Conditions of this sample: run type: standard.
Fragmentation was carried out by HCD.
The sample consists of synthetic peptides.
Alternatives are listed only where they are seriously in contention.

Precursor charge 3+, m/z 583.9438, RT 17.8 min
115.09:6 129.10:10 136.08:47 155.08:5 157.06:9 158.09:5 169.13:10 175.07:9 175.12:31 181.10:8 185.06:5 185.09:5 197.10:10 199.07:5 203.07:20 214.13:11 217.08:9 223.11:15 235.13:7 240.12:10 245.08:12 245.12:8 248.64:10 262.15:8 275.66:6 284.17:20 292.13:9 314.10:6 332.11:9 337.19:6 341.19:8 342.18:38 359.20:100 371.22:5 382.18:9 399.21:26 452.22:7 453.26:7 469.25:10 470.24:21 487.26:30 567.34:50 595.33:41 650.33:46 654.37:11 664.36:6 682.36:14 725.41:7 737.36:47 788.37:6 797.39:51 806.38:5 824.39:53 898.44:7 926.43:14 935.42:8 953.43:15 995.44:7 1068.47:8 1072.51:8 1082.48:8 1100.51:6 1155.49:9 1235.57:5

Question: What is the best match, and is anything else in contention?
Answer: GRQGPVSDESSYQPSR - 99%

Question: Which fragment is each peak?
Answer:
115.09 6 none
129.10 10 none
136.08 47 imm Y
155.08 5 internal GP
157.06 9 internal SS-H2O
158.09 5 y1-NH3
169.13 10 none
175.07 9 internal SS
175.12 31 y1
181.10 8 none
185.06 5 internal SD-H2O
185.09 5 internal PS
197.10 10 b2-NH3
199.07 5 internal ES-H2O
203.07 20 internal SD
214.13 11 b2
217.08 9 internal ES
223.11 15 none
235.13 7 y4-H2O++
240.12 10 b5-NH3++
245.08 12 internal DE
245.12 8 y2-NH3
248.64 10 b5++
262.15 8 y2
275.66 6 none
284.17 20 none
292.13 9 internal YQ
314.10 6 internal SDE-H2O
332.11 9 internal SDE
337.19 6 none
341.19 8 y3-H2O
342.18 38 y3-NH3
359.20 100 y3
371.22 5 a4
382.18 9 b4-NH3
399.21 26 b4
452.22 7 none
453.26 7 none
469.25 10 y4-H2O
470.24 21 y4-NH3
487.26 30 y4
567.34 50 a6
595.33 41 b6
650.33 46 y5
654.37 11 a7
664.36 6 b7-H2O
682.36 14 b7
725.41 7 none
737.36 47 y6
788.37 6 none
797.39 51 b8
806.38 5 y7-H2O
824.39 53 y7
898.44 7 a9
926.43 14 b9
935.42 8 y8-H2O
953.43 15 y8
995.44 7 none
1068.47 8 y9
1072.51 8 none
1082.48 8 b11-H2O
1100.51 6 b11
1155.49 9 y10
1235.57 5 none